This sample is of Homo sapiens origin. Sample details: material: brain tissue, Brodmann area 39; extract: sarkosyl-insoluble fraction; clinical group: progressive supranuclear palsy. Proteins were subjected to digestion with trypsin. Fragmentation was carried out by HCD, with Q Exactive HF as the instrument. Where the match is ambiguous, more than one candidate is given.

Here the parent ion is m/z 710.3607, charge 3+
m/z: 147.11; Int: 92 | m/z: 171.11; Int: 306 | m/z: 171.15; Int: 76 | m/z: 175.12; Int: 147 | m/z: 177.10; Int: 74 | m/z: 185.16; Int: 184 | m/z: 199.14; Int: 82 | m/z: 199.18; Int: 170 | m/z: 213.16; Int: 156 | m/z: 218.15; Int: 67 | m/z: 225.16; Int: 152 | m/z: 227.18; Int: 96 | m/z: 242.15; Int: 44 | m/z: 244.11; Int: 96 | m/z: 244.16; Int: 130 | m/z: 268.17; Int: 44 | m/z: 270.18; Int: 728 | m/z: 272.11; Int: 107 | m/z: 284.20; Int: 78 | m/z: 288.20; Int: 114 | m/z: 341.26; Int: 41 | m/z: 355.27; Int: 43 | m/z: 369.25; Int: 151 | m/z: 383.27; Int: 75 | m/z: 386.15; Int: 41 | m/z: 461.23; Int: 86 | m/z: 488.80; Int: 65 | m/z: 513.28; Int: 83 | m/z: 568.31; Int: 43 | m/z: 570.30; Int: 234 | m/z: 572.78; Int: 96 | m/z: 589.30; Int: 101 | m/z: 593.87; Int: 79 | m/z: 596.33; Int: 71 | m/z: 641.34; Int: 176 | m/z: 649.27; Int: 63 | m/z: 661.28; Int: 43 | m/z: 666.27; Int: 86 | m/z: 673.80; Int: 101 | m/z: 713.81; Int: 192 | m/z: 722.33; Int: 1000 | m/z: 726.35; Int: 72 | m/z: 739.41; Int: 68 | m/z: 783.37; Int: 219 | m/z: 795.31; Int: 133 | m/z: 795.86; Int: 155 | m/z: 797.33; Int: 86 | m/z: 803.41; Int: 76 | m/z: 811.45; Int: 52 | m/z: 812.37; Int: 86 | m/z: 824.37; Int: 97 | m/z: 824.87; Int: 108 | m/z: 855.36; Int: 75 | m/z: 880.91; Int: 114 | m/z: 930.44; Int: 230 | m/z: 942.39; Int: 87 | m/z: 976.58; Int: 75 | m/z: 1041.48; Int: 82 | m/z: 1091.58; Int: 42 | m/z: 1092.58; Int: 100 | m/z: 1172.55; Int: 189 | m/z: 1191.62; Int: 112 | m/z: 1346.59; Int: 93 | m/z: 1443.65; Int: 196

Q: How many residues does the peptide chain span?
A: Residues: 19.

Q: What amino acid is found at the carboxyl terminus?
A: Lysine, symbol K.

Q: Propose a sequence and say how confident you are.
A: GLVVLGFPC[Propionamide]NQFGHQENAK, probability 0.99

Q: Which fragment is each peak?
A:
ion	m/z
y1+	147.11
y2+	218.15
y4+	461.23
y5+	589.30
y6+	726.35
y7+	783.37
y8+	930.44
y10+	1172.55
y11+	1346.59
y11++	673.80
y12+	1443.65
y12++	722.33
y13++	795.86
y14++	824.37
y15++	880.91
b2+	171.11
b3+	270.18
b4+	369.25
y9-NH3+	1041.48
y12-NH3++	713.81
a4+	341.26
internal VV-CO	171.15
internal LV-CO	185.16
internal VV	199.14
internal LV	213.16
internal PC[Propionamide]-CO	244.11
internal PC[Propionamide]	272.11
internal PC[Propionamide]N	386.15
internal PC[Propionamide]NQF	661.28
y14++ isotope	824.87